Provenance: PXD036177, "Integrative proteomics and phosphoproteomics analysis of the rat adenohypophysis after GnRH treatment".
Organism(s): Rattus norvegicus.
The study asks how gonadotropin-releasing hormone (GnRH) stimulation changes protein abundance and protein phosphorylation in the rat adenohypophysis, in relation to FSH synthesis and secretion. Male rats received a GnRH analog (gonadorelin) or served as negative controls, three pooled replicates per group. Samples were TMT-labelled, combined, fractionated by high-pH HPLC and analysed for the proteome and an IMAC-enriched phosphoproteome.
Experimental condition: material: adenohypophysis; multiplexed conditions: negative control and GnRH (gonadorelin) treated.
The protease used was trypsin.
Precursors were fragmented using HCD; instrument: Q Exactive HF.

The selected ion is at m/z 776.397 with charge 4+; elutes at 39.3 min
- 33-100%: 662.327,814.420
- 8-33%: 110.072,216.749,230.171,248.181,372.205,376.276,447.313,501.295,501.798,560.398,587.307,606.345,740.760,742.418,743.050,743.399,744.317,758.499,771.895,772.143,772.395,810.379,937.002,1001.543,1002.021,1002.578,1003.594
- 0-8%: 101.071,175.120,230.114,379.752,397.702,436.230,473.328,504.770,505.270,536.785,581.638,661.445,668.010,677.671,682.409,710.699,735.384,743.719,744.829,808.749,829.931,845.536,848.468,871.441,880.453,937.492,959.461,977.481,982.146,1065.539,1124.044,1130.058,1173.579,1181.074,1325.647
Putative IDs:
1) (tmt)-GTFAHLSELHC(cam)DK(tmt)LHVDPENFR with a sodium ion in place of a proton (+21.982 Da) (unlocalised)	uncertain, 40%
Neutral mass: 3101.559 Da
Annotation:
imm H	110.072
y1	175.120
tag ion	230.171
b5²⁺	372.205
y3	436.230
b8²⁺	536.785
b4	606.345
y5	662.327
y14³⁺	677.671
y10²⁺	742.418
b15³⁺	743.050
b5	743.399
precursor-H2O⁴⁺	771.895
precursor-NH3⁴⁺	772.143
precursor-NH3⁴⁺ M+1	772.395
b12²⁺	810.379
b17³⁺	814.420
y13²⁺	959.461
y16²⁺	1124.044
b19-NH3²⁺	1325.647